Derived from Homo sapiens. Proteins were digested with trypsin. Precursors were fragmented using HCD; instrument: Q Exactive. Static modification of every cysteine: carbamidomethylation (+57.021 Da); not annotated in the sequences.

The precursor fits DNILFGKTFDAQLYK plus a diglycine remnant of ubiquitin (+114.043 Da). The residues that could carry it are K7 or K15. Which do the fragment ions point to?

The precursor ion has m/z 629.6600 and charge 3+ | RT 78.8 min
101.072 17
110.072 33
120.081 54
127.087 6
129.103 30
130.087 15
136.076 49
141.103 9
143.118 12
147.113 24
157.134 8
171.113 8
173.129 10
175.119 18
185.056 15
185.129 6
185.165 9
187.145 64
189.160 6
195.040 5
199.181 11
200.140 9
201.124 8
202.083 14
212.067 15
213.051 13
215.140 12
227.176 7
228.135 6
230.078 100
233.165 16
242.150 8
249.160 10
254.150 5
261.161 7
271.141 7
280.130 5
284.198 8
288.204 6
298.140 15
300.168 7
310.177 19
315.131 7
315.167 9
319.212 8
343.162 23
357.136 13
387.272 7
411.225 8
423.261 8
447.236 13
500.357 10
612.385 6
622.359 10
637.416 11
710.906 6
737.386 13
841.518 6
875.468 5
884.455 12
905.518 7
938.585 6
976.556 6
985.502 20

The modification is assigned to K7: DNILFGK[GG]TFDAQLYK. Placement on K7 fits y1 at 147.113, y2 at 310.177 and y8 at 985.502; placement on K15 does not.

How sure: 0.99
Peaks accounted for:
b2 230.078
imm. F 120.081
imm. Y 136.076
y1-H2O 129.103
y1 147.113
b3 343.162
y8 985.502
y2 310.177
imm. Q 101.072
internal-LF-CO 233.165
b2-H2O 212.067
y1-NH3 130.087
a2 202.083
b2-NH3 213.051
internal-FGK[GG] 447.236
y6 737.386
y7 884.455
internal-IL-CO 199.181
y5 622.359
internal-NI-CO 200.140
a3 315.167
internal-QL 242.150
y3 423.261
internal-GK[GG] 300.168
internal-LF 261.161
internal-IL 227.176
internal-DAQ 315.131
internal-NI 228.135